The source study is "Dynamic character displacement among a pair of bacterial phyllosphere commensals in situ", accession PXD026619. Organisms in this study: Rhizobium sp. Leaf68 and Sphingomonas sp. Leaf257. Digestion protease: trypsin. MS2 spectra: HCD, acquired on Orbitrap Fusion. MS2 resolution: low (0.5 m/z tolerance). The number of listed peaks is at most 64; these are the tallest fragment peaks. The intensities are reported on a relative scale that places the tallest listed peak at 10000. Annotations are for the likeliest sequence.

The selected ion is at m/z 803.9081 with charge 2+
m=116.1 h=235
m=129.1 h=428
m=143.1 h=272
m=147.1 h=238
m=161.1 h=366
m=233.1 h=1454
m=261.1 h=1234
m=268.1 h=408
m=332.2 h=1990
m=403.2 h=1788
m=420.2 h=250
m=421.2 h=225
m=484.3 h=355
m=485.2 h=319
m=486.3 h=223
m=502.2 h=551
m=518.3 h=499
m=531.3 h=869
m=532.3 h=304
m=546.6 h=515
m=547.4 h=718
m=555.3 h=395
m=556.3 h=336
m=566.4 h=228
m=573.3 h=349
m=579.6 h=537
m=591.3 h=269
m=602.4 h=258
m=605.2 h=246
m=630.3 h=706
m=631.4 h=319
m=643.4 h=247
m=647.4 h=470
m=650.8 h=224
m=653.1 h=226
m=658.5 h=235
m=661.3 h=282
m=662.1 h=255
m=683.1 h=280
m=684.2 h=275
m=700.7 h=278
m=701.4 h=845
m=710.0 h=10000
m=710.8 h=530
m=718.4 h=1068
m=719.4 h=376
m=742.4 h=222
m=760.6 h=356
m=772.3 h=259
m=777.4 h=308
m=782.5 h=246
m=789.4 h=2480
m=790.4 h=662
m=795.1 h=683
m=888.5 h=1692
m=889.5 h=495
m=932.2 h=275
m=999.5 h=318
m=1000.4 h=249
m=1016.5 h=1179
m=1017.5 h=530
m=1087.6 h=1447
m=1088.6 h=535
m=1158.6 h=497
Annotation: 129.1 is y1-H2O | 147.1 is y1 | 161.1 is a2 | 268.1 is b3-H2O | 332.2 is y3 | 403.2 is y4 | 502.2 is b5-H2O | 518.3 is y5 | 573.3 is b6-H2O | 591.3 is b6 | 630.3 is y6-NH3 | 631.4 is y6-NH3 isotope | 647.4 is y6 | 701.4 is b7-H2O or y7-NH3 | 710.0 is y14++ | 718.4 is y7 | 719.4 is b7 | 772.3 is y8-NH3 | 789.4 is y8 | 888.5 is y9 | 999.5 is y10-NH3 | 1000.4 is y10-NH3 isotope | 1016.5 is y10 | 1017.5 is y10 isotope | 1087.6 is y11 | 1088.6 is y11 isotope | 1158.6 is y12
Sequence: STPYAAQVAAEDAGKK
Reliability: 99%
PTMs: none
Monoisotopic mass: 1605.7999 Da
Precursor error: +1.1 ppm
Bond coverage: 12 of 15
Protein: Small ribosomal subunit protein uS11 (rpsK, A0A147J4T1)